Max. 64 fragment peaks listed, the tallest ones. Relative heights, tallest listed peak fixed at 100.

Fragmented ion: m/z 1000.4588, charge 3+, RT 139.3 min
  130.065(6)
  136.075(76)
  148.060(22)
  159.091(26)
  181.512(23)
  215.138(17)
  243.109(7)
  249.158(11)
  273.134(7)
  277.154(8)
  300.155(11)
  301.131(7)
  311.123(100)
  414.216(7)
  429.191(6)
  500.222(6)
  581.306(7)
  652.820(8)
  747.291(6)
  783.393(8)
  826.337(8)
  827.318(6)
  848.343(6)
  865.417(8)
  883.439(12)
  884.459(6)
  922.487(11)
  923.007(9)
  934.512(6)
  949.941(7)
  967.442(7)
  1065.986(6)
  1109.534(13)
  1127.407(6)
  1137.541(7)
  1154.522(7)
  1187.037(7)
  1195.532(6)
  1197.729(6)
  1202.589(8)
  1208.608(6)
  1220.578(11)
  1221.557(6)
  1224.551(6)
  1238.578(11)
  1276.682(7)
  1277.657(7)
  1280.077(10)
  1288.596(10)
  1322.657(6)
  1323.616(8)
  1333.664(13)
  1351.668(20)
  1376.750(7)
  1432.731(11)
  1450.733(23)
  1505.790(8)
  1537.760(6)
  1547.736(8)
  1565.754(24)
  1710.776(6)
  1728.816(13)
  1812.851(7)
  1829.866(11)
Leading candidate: EIGLWFHPEELVDYTSC[Carbamidomethyl]AQNWIYE (confident)
Elemental formula: C139H191N31O42S
Calculated monoisotopic mass: 2998.3484 Da
Explained intensity: 69%
Bonds covered: 13 of 23
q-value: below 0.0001
Stretches of unproven order: E1-G3, L4-H7, P8-E9, S16-N20
Matched peaks: Imm-Y 136.075; y_1 148.060; Imm-W 159.091; a_2 215.138; internal QN 243.109; internal IY-CO 249.158; internal NW-CO 273.134; internal IY 277.154; b_3 300.155; internal NW 301.131; y_2 311.123; internal AQNW 500.222; b_5-H2O 581.306; b_13++ 783.393; b_7 883.439; b_16-H2O++ 949.941; b_9 1109.534; b_20-NH3++ 1187.037; b_20++ 1195.532; b_10-H2O 1220.578; b_10 1238.578; b_21-NH3++ 1280.077; b_21++ 1288.596; b_11-H2O 1333.664; b_11 1351.668; b_12-H2O 1432.731; b_12 1450.733; a_13 1537.760; b_13-H2O 1547.736; b_13 1565.754; b_14 1728.816; b_15 1829.866

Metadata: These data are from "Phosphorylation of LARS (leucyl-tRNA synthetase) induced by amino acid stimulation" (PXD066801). Sample: Homo sapiens. The sample: strain: HEK293T; material: cells; genotype: overexpression of FLAG-tagged LARS; extract: anti-FLAG affinity purification, in-gel digest of LARS band. Enzymatic digestion was performed using trypsin. Instrument of acquisition: Orbitrap Eclipse.